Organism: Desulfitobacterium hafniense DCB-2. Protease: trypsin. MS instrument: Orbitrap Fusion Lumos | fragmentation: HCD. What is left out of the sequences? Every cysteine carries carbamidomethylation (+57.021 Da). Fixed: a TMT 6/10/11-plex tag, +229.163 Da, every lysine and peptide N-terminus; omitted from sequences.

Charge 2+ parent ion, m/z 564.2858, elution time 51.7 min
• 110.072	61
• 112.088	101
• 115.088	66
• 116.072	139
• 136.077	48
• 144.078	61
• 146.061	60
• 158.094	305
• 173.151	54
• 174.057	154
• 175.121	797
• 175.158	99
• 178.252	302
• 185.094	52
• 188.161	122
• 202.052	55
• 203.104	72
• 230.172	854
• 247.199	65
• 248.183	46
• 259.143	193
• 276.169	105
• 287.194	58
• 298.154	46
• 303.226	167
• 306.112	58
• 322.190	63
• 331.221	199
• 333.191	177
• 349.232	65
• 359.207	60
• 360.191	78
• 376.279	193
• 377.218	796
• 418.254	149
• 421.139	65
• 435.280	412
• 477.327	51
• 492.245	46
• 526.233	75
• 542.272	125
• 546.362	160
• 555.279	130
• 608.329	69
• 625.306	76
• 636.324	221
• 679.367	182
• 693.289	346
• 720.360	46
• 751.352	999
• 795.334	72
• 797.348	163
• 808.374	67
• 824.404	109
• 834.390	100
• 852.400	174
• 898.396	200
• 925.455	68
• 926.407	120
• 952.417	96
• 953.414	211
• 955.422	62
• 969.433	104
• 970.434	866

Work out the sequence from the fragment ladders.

The precursor is at m/z 564.2858, its charge is 2+, and its neutral mass is 1126.557 Da.

Take water plus a proton (19.018) as the start and read the y series from the C-terminus:
y1 175.121: +156.103 = R
y2 276.169: +101.048 = T
y3 377.218: +101.049 = T
y4 492.245: +115.027 = D
y(n) 797.348: +305.103 = a gap (residues unknown)
The whole peptide (MH+) lies 330.22 above the last y ion, matching T with the terminal +229.16

Here is the b series, read from the N-terminus and starting from a proton (1.007):
b1 331.221: +330.214 = T with the terminal +229.16
b2 418.254: +87.033 = S
b(n) 636.324: +218.070 = a gap that could be A + M(+15.99), or M + S
b(n) 751.352: +115.028 = D
b(n) 852.400: +101.048 = T
Last b -> MH+ - H2O (whole peptide): 257.15 = a gap that could be R + T

Putting the steps together: TS[gap 218.070]DTTR. This is not a full sequence.

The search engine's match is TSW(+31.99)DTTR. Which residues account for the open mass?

Gap 218.070 -> W(+31.99) (218.069)
Whole peptide: calculated 1126.546 Da, measured 1126.557.

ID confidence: 0.90
Peak labels:
y1 +R: 175.121
y2 +T: 276.169
y3 +T: 377.218
y4 +D: 492.245
y6 +SW(+31.99): 797.348
b1 +T: 331.221
b2 +S: 418.254
b3 +W(+31.99): 636.324
b4 +D: 751.352
b5 +T: 852.400
y1-NH3: 158.094
y2-NH3: 259.143
y3-H2O: 359.207
y3-NH3: 360.191
y5-NH3: 693.289
b5-H2O: 834.390
a1: 303.226
a3: 608.329
a5: 824.404
prec-H2O++: 555.279
internal TT-H2O: 185.094
internal TT: 203.104
internal SW(+31.99): 306.112
internal SW(+31.99)D: 421.139
R-NH3 immonium: 112.088
cleaved tag: 230.172